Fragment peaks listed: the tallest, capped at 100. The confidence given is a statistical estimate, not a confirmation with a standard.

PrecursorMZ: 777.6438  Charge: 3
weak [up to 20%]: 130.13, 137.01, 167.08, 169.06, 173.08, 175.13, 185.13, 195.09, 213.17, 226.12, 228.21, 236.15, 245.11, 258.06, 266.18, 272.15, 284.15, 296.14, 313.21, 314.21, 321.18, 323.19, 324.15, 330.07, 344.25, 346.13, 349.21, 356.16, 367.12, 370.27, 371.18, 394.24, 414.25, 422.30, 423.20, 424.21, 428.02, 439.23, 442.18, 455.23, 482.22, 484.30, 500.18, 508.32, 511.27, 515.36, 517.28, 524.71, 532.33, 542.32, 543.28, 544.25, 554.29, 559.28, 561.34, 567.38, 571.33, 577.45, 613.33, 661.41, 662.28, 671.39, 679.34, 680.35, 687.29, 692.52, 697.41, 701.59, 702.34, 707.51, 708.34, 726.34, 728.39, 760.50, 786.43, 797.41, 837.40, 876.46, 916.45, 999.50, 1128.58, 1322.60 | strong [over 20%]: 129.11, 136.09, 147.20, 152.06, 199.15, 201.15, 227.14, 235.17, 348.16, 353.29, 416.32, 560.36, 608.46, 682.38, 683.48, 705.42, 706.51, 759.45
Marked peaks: y1 at 147.20, y3 at 321.18, y6 at 682.38, y7 at 797.41, y9 at 999.50, y10 at 1128.58, y11²⁺ at 613.33, y13²⁺ at 705.42, b2 at 201.15, b3 at 272.15, y1-H2O at 129.11, a2 at 173.08, y4 or b5 at 484.30, y5-H2O or b6-H3PO4 at 567.38, Y immonium at 136.09, y6+i at 683.48
Top candidate: EAAPDT[Phospho]GAEPSPEDSDPTYSSK (prob. 75%); EAAPDTGAEPS[Phospho]PEDSDPTYSSK (prob. 20%)
Localization is not certain.
Precursor neutral mass: 2329.910 Da

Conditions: Sampled organism(s): Mus musculus. The peptides were measured on Orbitrap Fusion Lumos. Fragment tolerance: 0.5 m/z.